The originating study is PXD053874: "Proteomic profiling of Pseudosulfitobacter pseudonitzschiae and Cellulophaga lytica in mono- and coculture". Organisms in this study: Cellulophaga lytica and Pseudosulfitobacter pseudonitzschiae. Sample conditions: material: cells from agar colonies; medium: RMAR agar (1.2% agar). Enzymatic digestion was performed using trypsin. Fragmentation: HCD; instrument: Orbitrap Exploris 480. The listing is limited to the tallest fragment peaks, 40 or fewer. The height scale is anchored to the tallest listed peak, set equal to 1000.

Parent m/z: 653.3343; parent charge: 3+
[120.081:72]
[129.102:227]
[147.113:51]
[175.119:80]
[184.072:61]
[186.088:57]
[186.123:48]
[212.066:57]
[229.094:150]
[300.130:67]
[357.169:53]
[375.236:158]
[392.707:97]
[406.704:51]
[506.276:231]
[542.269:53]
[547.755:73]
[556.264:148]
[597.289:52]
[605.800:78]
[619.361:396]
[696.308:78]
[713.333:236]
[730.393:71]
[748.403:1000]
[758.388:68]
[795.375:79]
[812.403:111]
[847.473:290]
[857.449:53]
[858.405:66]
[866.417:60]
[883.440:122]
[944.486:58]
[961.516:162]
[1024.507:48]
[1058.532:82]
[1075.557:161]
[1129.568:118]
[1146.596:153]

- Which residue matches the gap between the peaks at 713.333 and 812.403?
  The peaks are 99.070 apart, matching valine (V) with residue mass 99.068.

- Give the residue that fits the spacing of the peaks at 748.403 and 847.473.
  Taking the difference yields 99.070, in agreement with valine (V), residue mass 99.068.

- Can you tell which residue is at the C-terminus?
  The residue is arginine (R).

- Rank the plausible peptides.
  * NNGKGANGVANNVELMSIR	99%

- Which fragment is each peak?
  y1 = 175.119, y3 = 375.236, y4 = 506.276, y5 = 619.361, y6 = 748.403, y7 = 847.473, y8 = 961.516, y9 = 1075.557, y10 = 1146.596, b2 = 229.094, b6 = 542.269, b8 = 713.333, b8(2+) = 357.169, b9 = 812.403, b9(2+) = 406.704, b10 = 883.440, b12(2+) = 556.264, b13(2+) = 605.800, y6-H2O = 730.393, y8-NH3 = 944.486, y9-NH3 = 1058.532, y10-NH3 = 1129.568, b2-NH3 = 212.066, b8-NH3 = 696.308, b9-NH3 = 795.375, b10-NH3 = 866.417, b12-NH3(2+) = 547.755, b13-NH3(2+) = 597.289, int(AN) = 186.088, int(GK) = 186.123, int(ANN) = 300.130